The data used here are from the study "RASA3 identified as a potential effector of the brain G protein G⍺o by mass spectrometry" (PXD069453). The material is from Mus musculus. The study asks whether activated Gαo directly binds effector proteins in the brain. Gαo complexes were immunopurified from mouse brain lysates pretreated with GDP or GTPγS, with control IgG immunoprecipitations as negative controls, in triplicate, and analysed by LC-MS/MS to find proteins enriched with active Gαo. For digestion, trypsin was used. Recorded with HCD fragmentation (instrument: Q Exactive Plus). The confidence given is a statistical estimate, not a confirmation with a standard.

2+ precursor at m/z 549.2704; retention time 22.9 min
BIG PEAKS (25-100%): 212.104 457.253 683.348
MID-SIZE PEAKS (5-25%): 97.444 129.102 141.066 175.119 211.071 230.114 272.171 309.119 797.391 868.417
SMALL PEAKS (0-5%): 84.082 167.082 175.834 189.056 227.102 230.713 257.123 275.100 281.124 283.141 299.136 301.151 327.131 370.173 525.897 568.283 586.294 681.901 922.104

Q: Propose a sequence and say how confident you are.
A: GTAANPEPANR
Match probability: 0.99

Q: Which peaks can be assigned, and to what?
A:
683.348: y6
457.253: y4
212.104: b3-H2O
797.391: y7
230.114: b3
141.066: b2-H2O
175.119: y1
301.151: b4
227.102: internal-PE
257.123: internal-AAN
586.294: y5
568.283: y5-H2O
283.141: b4-H2O

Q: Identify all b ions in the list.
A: b3 and b4.

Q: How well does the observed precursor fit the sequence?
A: Calc. m/z 549.2703, error +0.1 ppm.

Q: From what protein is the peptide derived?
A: Centrosomal protein of 170 kDa protein B (Cep170b, Q80U49), residues 1132 to 1142.